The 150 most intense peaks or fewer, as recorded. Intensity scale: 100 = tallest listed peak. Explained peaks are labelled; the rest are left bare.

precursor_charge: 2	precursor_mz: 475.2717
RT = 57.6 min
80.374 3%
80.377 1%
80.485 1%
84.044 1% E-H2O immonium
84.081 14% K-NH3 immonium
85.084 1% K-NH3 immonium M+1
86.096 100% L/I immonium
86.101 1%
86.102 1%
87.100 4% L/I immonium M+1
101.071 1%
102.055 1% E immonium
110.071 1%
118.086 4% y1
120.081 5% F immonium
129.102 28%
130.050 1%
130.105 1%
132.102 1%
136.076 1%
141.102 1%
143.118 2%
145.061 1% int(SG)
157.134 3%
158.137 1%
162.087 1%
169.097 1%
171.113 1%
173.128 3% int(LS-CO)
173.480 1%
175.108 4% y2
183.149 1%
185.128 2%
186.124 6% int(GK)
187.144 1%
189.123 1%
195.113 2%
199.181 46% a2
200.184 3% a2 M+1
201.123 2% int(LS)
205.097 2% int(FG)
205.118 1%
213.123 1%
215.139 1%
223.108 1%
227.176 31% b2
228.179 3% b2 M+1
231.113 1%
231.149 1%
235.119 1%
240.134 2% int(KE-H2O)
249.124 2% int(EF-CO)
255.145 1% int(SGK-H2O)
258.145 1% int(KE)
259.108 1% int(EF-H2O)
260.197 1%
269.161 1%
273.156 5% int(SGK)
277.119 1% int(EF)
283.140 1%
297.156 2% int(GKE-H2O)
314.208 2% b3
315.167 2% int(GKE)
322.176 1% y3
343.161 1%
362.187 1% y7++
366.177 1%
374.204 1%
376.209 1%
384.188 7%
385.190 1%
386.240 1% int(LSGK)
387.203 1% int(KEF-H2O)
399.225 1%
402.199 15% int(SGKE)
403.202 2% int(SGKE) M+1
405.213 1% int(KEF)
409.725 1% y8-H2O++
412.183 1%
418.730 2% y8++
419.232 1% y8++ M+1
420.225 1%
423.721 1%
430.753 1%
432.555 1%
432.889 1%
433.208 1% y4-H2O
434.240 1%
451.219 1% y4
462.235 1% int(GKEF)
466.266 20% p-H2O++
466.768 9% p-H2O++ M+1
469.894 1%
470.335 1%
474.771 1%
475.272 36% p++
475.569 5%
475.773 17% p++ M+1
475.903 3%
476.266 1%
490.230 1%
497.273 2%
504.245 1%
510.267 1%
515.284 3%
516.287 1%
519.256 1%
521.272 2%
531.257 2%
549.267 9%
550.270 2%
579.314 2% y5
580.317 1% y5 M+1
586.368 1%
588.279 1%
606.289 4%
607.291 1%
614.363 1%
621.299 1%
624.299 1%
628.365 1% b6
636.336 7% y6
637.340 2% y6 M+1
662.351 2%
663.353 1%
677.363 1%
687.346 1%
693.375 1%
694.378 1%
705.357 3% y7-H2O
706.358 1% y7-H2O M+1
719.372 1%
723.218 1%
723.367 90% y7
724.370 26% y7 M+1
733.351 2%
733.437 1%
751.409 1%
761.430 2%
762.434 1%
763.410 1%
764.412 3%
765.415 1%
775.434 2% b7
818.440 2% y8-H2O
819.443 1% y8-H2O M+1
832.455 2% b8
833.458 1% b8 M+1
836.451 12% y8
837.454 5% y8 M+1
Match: ILSGKEFGV
Reliability: 99%
Error: +0.9 ppm
Intensity explained: 79%
Backbone bonds with an ion: 8 of 8
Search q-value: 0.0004
Residues the ladder does not order: none

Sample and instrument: The sample was sourced from Homo sapiens. Experimental condition: run type: fraction series; strain: SK-N-MC expressing HLA-A*02:01; material: cells; health: Ewing sarcoma; treatment: interferon gamma; dose: 100 IU/mL; time: 24 h; extract: HLA class I peptides (bb7.2 immunoprecipitation); fraction: 10. A protease was not used on the sample before the peptides were measured. The fragmentation method was HCD, and the measurements were made on Orbitrap Fusion.